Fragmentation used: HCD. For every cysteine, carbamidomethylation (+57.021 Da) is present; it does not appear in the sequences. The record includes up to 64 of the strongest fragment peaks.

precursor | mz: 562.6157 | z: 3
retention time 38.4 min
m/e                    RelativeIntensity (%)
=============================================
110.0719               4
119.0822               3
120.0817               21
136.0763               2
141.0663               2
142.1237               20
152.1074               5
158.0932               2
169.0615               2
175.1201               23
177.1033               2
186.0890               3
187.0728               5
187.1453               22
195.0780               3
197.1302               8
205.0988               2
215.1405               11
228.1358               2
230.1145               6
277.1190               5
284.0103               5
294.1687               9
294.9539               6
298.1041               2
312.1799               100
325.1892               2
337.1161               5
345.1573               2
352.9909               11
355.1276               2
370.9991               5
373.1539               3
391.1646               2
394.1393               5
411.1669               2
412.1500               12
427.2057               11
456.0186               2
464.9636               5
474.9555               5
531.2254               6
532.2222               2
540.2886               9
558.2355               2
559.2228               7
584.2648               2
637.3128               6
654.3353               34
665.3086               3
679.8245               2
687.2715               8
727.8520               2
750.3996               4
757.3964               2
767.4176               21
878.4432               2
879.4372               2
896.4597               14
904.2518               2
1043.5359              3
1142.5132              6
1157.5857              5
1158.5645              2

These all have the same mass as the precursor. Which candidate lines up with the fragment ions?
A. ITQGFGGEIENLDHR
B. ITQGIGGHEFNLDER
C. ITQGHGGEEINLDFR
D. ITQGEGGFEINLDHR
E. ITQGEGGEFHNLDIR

The answer is D. The number of matched b and y ions is 7 for A, 2 for B, 2 for C, 10 for D and 5 for E.

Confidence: almost certain, 99%
What each peak is: 312.1799 y2+ | 654.3353 y5+ | 175.1201 y1+ | 187.1453 a2+ | 767.4176 y6+ | 120.0817 immonium F | 896.4597 y7+ | 215.1405 b2+ | 427.2057 y3+ | 294.1687 y2-H2O+ | 540.2886 y4+ | 197.1302 b2-H2O+ | 637.3128 y5-NH3+ | 230.1145 int(TQ) | 277.1190 int(FE) | 187.0728 int(GE) | 1157.5857 y10+ | 110.0719 immonium H | 750.3996 y6-NH3+ | 186.0890 int(QG) | 1043.5359 y8+ | 169.0615 int(GE-H2O) | 879.4372 y7-NH3+ | 878.4432 y7-H2O+ | 228.1358 int(IN) | 158.0932 y1-NH3+ | 391.1646 int(EGGF) | 727.8520 y13-NH3++ | 325.1892 b3-H2O+ | 205.0988 y3-H2O++